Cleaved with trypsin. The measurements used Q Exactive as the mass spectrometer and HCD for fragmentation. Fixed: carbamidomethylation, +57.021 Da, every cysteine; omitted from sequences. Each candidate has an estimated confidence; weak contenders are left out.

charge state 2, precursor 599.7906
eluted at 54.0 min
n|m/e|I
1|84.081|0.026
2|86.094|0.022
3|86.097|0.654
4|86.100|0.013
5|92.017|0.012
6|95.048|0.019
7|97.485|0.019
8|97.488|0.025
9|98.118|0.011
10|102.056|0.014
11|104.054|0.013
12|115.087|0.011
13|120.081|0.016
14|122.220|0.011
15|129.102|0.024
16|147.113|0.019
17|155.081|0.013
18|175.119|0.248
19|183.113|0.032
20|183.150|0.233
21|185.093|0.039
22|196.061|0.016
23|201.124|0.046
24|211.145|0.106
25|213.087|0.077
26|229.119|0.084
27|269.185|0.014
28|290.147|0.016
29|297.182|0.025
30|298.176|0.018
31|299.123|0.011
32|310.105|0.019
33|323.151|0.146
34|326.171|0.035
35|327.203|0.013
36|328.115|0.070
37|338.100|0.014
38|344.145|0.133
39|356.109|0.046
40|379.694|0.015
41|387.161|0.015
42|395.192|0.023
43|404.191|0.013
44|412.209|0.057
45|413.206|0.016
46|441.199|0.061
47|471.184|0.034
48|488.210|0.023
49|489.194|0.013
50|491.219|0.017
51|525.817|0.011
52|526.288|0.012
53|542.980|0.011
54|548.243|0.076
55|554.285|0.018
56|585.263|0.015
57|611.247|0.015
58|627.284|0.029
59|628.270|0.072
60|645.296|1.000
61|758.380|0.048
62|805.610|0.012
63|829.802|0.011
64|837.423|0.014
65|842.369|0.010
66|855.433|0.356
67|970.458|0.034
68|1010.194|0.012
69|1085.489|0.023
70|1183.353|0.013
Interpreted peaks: 175.119 = y1 | 290.147 = y2 | 404.191 = y3 | 491.219 = y4 | 548.243 = y5 | 645.296 = y6 | 323.151 = y6²⁺ | 758.380 = y7 | 379.694 = y7²⁺ | 855.433 = y8 | 970.458 = y9 | 1085.489 = y10 | 229.119 = b2 | 344.145 = b3 | 441.199 = b4 | 554.285 = b5 | 387.161 = y3-NH3 | 627.284 = y6-H2O | 628.270 = y6-NH3 | 837.423 = y8-H2O | 201.124 = a2 | 413.206 = a4 | 526.288 = a5 | 155.081 = int PG | 183.150 = int PL-CO | 185.093 = int DP-CO | 211.145 = int PL | 213.087 = int DP | 326.171 = int DPL | 328.115 = int DDP | 471.184 = int PGSND | 86.097 = immonium L/I
Putative IDs:
1. IDDPLPGSNDR, firm
PTMs: none | Molecular formula: C49H79N15O20 | Theoretical neutral mass: 1197.5626 Da | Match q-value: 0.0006 | Neutral mass: 1197.567 Da | Order taken from the database: none